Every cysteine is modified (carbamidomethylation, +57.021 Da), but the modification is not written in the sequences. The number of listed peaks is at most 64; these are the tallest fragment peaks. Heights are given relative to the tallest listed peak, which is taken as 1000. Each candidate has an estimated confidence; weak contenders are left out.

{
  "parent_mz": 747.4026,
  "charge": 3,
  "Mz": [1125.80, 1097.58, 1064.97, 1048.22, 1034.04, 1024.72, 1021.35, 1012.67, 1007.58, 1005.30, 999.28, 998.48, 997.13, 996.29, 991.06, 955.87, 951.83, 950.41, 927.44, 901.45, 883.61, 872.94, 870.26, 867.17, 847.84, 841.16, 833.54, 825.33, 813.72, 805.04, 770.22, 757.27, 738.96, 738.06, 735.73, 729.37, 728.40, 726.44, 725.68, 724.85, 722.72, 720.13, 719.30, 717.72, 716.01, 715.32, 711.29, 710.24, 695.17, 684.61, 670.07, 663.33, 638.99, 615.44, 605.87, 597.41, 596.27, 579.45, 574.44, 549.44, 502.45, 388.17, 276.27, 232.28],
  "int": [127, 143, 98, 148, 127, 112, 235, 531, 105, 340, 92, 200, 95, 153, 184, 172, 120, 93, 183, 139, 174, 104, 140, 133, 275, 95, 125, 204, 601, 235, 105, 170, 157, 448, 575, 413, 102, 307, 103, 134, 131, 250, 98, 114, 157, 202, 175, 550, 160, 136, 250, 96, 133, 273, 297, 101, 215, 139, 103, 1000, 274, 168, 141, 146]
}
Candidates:
* LITNTASAEELPQSGLINGVGR 99%
Elemental formula: C95H162N28O34
Calculated monoisotopic mass: 2239.1808 Da
Matched intensity: 31%
Bonds covered: 9 of 21
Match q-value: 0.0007
Measured neutral mass: 2239.186 Da
Order not shown by the fragments: T3-E9, P12-G15, G19-V20, G21-R22
Peak labels:
232.28 → y2
388.17 → y4
502.45 → y5
549.44 → y11^2
596.27 → b6-H2O
597.41 → b6-H2O isotope
605.87 → y12^2
615.44 → y6
728.40 → y7
813.72 → b16^2 or y16^2
870.26 → b17^2
901.45 → b9
1005.30 → b20^2
1007.58 → y20^2
1024.72 → b21-H2O^2
1097.58 → y11

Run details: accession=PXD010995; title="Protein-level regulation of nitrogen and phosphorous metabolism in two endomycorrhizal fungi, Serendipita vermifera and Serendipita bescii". Organism(s): Serendipita vermifera MAFF 305830. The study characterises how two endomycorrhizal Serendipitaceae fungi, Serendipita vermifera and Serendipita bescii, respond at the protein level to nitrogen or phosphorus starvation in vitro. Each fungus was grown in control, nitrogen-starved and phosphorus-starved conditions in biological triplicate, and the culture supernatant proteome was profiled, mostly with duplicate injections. Protein cleavage by trypsin. Fragment masses are of low resolution, good to about 0.5 m/z.